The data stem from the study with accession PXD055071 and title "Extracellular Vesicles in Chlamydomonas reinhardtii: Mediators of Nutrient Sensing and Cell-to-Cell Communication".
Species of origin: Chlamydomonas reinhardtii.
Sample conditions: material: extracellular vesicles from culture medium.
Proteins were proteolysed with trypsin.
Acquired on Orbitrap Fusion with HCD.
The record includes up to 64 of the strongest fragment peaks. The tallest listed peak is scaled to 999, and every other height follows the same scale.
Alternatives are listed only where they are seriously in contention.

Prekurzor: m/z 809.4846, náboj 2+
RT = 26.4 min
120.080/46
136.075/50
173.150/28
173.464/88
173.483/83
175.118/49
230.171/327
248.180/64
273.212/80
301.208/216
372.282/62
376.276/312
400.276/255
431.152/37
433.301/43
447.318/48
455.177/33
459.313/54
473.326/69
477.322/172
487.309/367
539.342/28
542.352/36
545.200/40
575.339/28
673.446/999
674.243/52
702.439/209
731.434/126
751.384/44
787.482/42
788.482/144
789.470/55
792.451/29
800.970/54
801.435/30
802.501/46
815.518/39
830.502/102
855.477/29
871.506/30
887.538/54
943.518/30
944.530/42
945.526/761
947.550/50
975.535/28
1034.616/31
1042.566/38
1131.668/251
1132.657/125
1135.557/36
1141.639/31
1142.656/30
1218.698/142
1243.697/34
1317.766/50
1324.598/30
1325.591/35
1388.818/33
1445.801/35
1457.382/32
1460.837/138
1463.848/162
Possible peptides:
#1 [TMT6plex]-AVSPFVDPVTK[TMT6plex] (prob. 99%)
Molecular formula: C70[13C]8H126N14[15N]2O20
Calculated mass: 1616.9543 Da
Intensity explained: 69%
Source protein: Uncharacterized protein (CHLRE_12g522100v5, A8J5U5)
Taxon: Chlamydomonas reinhardtii
Peaks accounted for:
120.080/46 immonium F
136.075/50 ?
173.150/28 ?
173.464/88 ?
173.483/83 ?
175.118/49 ?
230.171/327 whole tag
248.180/64 ?
273.212/80 a1
301.208/216 b1
372.282/62 a2
376.276/312 y1
400.276/255 b2
431.152/37 ?
433.301/43 ?
447.318/48 ?
455.177/33 ?
459.313/54 a3
473.326/69 ?
477.322/172 y2
487.309/367 b3
539.342/28 ?
542.352/36 ?
545.200/40 ?
575.339/28 ?
673.446/999 y4
674.243/52 ?
702.439/209 ?
731.434/126 b5
751.384/44 ?
787.482/42 ?
788.482/144 y5
789.470/55 ?
792.451/29 ?
800.970/54 precursor-NH3++
801.435/30 ?
802.501/46 a6
815.518/39 ?
830.502/102 b6
855.477/29 ?
871.506/30 ?
887.538/54 y6
943.518/30 ?
944.530/42 ?
945.526/761 b7
947.550/50 ?
975.535/28 ?
1034.616/31 y7
1042.566/38 b8
1131.668/251 y8
1132.657/125 ?
1135.557/36 ?
1141.639/31 b9
1142.656/30 ?
1218.698/142 y9
1243.697/34 ?
1317.766/50 y10
1324.598/30 ?
1325.591/35 ?
1388.818/33 ?
1445.801/35 ?
1457.382/32 ?
1460.837/138 ?
1463.848/162 ?